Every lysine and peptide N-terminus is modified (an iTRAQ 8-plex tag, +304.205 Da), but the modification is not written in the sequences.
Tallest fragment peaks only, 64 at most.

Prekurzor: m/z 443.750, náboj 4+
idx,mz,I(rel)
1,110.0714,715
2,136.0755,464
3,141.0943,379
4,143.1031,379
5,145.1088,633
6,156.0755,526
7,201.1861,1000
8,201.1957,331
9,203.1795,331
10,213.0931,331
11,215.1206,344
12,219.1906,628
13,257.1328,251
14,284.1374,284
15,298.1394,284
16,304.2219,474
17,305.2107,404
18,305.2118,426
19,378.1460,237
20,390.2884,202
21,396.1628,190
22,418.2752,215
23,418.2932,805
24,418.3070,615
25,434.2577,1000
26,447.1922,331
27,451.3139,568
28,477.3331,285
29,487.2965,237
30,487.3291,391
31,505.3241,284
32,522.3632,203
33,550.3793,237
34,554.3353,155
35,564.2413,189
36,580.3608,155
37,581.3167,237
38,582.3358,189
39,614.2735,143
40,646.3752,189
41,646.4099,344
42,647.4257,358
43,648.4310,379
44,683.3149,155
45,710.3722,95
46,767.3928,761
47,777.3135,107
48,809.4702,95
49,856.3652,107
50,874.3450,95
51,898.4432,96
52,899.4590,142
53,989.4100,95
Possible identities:
1) EFEGMQVPVK, probability 0.99
Modifications: only the fixed ones | Elemental formula: C66[13C]14H130N18[15N]2O22S | Calculated mass: 1770.9800 Da | Matched intensity: 21% | Organism: Thermococcus eurythermalis | Neutral mass: 1770.971 Da
Ion assignments:
305.21,whole tag
434.26,b1
451.31,y1
550.38,y2
581.32,b2
647.43,y3
710.37,b3
767.39,b4
898.44,b5

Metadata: Taxonomy: Thermococcus eurythermalis. Sample conditions: strain: A501; material: cells; medium: Thermococcales rich medium; time: mid-exponential phase; mixed conditions: pH 4, pH 7 (control), pH 9; genome: CP008887-CP008888. The proteins had been digested by trypsin. The mass spectrometer was TripleTOF 5600.